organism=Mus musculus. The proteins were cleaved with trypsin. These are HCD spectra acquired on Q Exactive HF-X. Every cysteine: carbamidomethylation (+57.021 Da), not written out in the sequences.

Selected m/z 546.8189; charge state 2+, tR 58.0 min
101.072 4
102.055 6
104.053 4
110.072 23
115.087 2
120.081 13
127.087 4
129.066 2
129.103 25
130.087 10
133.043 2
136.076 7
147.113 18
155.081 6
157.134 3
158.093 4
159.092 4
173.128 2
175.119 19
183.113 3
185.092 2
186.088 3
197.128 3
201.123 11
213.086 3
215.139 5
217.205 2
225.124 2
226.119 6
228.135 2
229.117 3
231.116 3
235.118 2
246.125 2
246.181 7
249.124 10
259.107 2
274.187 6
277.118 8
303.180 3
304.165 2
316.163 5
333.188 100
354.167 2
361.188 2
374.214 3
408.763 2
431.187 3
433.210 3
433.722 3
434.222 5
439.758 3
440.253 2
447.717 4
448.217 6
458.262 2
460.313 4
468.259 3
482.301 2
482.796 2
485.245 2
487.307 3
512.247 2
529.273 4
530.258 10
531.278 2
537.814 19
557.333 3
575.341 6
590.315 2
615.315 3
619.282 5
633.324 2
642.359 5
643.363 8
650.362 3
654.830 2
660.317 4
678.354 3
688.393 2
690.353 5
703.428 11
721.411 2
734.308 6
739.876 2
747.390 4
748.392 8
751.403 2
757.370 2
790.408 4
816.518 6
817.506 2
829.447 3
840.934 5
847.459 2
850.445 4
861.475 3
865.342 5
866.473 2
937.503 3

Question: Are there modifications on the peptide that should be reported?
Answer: No, none.

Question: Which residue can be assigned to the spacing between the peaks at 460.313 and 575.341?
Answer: The separation is 115.028, consistent with aspartate (D) at residue mass 115.027.

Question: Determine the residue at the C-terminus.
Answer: Lysine, i.e. K.

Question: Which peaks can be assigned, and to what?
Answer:
147.113 → y1
246.181 → y2
460.313 → y4
575.341 → y5
816.518 → y7
408.763 → y7(2+)
482.301 → y8(2+)
277.118 → b2
633.324 → b5
847.459 → b7
129.103 → y1-18
130.087 → y1-17
557.333 → y5-18
259.107 → b2-18
615.315 → b5-18
829.447 → b7-18
102.055 → a1
249.124 → a2
537.814 → p-18(2+)
458.262 → internal IKDT
120.081 → F immonium

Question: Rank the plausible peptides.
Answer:
  EFIKDTLVK (prob. 0.99)